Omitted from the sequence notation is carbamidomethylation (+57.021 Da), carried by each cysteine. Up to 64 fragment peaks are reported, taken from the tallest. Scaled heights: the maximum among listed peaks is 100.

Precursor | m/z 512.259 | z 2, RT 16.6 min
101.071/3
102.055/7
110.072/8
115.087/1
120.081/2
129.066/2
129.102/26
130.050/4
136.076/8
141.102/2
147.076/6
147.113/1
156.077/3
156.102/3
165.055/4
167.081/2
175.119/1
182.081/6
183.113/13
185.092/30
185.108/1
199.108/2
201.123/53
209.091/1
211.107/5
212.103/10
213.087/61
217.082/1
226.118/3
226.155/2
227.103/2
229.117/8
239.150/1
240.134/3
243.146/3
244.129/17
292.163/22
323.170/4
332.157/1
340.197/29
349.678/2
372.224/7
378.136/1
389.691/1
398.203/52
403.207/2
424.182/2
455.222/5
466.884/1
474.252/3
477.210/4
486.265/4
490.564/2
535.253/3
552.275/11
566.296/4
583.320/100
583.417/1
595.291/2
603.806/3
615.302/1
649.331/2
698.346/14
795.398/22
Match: EVPDPNKPQ
Estimated confidence: almost certain, 99%
Calculated monoisotopic mass: 1022.5033 Da; Bond coverage: 7 of 8; Protein: IQ motif and SEC7 domain-containing protein 1 (IQSEC1, Q6DN90); Residues: 761-769; Neutral mass: 1022.503 Da; Order taken from the database: E1-V2
Assignments: y5 = 583.32, int(PD) = 213.09, a2 = 201.12, y7(2+) = 398.20, int(PD-CO) = 185.09, int(PNK) = 340.20, y7 = 795.40, y5(2+) = 292.16, y2 = 244.13, y6 = 698.35, int(PDPNK) = 552.28, int(PN) = 212.10, b2 = 229.12, y3 = 372.22, a1 = 102.06, y1 = 147.08, int(DPNK) = 455.22, b2-H2O = 211.11, y5-NH3 = 566.30, y1-NH3 = 130.05, y4 = 486.27, imm. Q = 101.07, int(NK) = 243.15, y2-H2O = 226.12, y6(2+) = 349.68, y1-H2O = 129.07, y2-NH3 = 227.10, int(PDPN) = 424.18, int(KP) = 226.16, int(PDPNKP) = 649.33, y7-NH3(2+) = 389.69

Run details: The sample was obtained from Homo sapiens. Recorded for this sample: material: prefrontal cortex, sarkosyl-insoluble filament extract; clinical group: FTLD-TDP type C; extract: sarkosyl-insoluble, chymotrypsin digest; fraction: 1. Protease for the digest: chymotrypsin. MS2 spectra: HCD, acquired on Q Exactive Plus.